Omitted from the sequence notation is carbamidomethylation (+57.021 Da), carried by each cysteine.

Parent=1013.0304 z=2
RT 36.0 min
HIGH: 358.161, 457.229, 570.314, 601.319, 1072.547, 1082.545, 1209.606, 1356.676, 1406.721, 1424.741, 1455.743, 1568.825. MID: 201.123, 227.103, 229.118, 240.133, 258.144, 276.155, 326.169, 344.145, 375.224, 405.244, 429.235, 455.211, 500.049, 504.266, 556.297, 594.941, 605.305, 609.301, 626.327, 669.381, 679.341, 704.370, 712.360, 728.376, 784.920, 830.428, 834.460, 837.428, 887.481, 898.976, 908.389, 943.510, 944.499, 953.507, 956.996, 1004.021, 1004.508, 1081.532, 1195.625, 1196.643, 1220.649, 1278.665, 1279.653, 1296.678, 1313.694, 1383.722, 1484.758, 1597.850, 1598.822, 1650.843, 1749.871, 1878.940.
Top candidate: IDEVIVFHELTQPEVEK (confident, 99%)
Elemental formula: C92H145N21O30
Intensity explained: 80%
Bond coverage: 15 of 16
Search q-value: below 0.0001
Protein's organism: Ferrimicrobium acidiphilum
Fragment annotation: 201.123 a2, 227.103 PE internal, 229.118 b2, 258.144 y2-H2O, 276.155 y2, 326.169 PEV internal, 344.145 DEV internal, 358.161 b3, 375.224 y3, 429.235 a4, 455.211 PEVE internal, 457.229 b4, 504.266 y4, 570.314 b5, 601.319 y5, 605.305 y10++, 669.381 b6, 704.370 b12-NH3++, 712.360 y6-NH3, 728.376 y12++, 784.920 y13++, 830.428 y7, 834.460 y14++, 898.976 y15++, 943.510 y8, 953.507 b8, 1004.021 parent-H2O++, 1004.508 parent-NH3++, 1072.547 y9, 1082.545 b9, 1195.625 b10, 1209.606 y10, 1278.665 b11-H2O, 1296.678 b11, 1356.676 y11, 1406.721 b12-H2O, 1424.741 b12, 1455.743 y12, 1568.825 y13, 1650.843 b14, 1878.940 b16
Likely co-fragmented peptide: AGNNAITYGYLPVTDLSQK, charge 2, m/z 1013.02; its peaks: 887.481 y8, 1220.649 y11, 1383.722 y12, 1484.758 y13, 1597.850 y14

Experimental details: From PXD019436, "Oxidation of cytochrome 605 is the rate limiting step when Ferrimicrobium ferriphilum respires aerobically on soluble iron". The sample derives from Ferrimicrobium acidiphilum DSM 19497. Conditions of this sample: strain: DSM 19497; material: cells. The digesting enzyme was trypsin. Acquired on Orbitrap Fusion with HCD.